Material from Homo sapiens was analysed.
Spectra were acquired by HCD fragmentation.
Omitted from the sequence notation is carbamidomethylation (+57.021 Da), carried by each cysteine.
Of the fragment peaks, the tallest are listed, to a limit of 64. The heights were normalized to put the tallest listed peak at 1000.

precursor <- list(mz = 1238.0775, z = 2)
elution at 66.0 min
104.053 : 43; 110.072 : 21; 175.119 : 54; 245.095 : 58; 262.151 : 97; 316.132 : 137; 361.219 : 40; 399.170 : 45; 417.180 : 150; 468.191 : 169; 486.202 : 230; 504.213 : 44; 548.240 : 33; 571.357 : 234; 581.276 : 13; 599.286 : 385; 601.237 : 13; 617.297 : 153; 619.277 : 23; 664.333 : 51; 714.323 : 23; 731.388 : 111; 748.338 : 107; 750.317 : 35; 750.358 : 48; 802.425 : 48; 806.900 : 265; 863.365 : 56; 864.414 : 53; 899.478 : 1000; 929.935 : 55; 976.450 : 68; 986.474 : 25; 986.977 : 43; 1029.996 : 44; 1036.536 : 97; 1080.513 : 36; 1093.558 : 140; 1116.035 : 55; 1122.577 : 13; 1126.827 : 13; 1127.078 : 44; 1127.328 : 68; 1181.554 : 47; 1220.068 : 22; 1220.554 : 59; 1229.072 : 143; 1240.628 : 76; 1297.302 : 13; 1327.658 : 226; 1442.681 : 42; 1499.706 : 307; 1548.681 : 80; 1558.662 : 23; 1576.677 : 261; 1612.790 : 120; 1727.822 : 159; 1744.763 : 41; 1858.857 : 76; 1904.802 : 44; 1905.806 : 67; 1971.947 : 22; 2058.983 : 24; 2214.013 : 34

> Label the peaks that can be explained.
175.119: y1 +R; 262.151: y2 +S; 361.219: y3 +V; 571.357: y5 +PL; 731.388: y6 +C; 802.425: y7 +A; 899.478: y8 +P; 1036.536: y9 +H; 1093.558: y10 +G; 1240.628: y11 +F; 1327.658: y12 +S; 664.333: y12^2; 1442.681: y13 +D; 1499.706: y14 +G; 750.358: y14^2; 1612.790: y15 +I; 806.900: y15^2; 1727.822: y16 +D; 864.414: y16^2; 1858.857: y17 +M; 929.935: y17^2; 1971.947: y18 +L; 986.474: y18^2; 2058.983: y19 +S; 1029.996: y19^2; 1080.513: y20^2 +T; 1116.035: y21^2 +A; 1181.554: y22^2 +M; 245.095: b2 +[Acetyl]-AM; 316.132: b3 +A; 417.180: b4 +T; 504.213: b5 +S; 617.297: b6 +L; 748.338: b7 +M; 863.365: b8 +D; 976.450: b9 +I; 1576.677: b15; 1744.763: b17 +PA; 1904.802: b18 +C; 2214.013: b21 +PLV; 399.170: b4-H2O; 486.202: b5-H2O; 599.286: b6-H2O; 1558.662: b15-H2O; 1548.681: a15; 1229.072: precursor-H2O^2; 104.053: immonium M; 110.072: immonium H; 986.977: y18^2 isotope; 1905.806: b18 isotope

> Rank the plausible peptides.
[Acetyl]-AMATSLMDIGDSFGHPACPLVSR - very high, 99%

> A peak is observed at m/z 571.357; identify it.
mz=571.357; ion=y5; description=the last 5 residues (PLVSR), charge 1+

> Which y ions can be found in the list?
y1, y2, y3, y5, y6, y7, y8, y9, y10, y11, y12, y13, y14, y15, y16, y17, y18, y19, y20, y21 and y22.

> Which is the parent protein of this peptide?
Zinc finger MYM-type protein 5 (ZMYM5, Q9UJ78), residues 23 to 45.